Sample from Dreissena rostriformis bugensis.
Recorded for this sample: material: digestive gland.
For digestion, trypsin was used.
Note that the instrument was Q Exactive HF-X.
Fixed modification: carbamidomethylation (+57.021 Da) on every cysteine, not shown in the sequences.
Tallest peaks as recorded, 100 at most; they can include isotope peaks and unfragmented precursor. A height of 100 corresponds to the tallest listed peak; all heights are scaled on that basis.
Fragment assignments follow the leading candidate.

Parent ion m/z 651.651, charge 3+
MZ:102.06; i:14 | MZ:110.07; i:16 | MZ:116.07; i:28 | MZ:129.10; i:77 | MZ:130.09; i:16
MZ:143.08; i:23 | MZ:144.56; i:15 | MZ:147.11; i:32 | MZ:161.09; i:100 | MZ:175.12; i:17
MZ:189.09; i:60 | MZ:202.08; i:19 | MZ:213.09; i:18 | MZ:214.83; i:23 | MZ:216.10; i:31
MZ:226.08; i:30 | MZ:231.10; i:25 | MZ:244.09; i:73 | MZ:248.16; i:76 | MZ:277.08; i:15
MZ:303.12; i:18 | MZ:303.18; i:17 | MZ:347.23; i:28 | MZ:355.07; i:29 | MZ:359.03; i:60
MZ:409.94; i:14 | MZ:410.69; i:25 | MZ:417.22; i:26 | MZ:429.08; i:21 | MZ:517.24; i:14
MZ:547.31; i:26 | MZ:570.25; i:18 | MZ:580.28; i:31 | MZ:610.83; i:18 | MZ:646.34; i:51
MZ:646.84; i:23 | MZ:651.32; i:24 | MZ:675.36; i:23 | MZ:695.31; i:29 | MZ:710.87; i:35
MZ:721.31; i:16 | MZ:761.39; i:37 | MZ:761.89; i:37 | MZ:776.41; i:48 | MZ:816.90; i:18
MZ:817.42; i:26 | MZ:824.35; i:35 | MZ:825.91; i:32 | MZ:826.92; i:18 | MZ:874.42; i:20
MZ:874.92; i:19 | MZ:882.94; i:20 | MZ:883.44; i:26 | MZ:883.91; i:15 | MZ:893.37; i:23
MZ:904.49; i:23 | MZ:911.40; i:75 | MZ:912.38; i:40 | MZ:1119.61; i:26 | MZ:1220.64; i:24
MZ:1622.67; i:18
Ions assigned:
102.06  Imm-E
116.07  y2-17^2
129.10  y1-18
130.09  y1-17
147.11  y1
161.09  a2
189.09  b2
202.08  SN internal
213.09  ET-18 internal
216.10  TN internal
226.08  NE-18 internal
231.10  ET internal
244.09  NE internal
248.16  y2
303.12  b3
347.23  y3
547.31  y5
610.83  y11^2
646.34  y12^2
646.84  y12^2 isotope
675.36  y6
695.31  b13-17^2
710.87  y13^2
761.39  y14^2
761.89  y14^2 isotope
776.41  y7
816.90  y15-18^2
825.91  y15^2
874.42  y16-17^2
874.92  y16-17^2 isotope
882.94  y16^2
883.44  y16^2 isotope
904.49  y8
1119.61  y10
1220.64  y11
Plausible peptides: {"TSNETEATTNKTQAEVTK": "high, 99%"}
Mods: none | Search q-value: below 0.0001 | Protein: Tektin (DPMN_025236, A0A9D4LQG0) | Residues: 88-105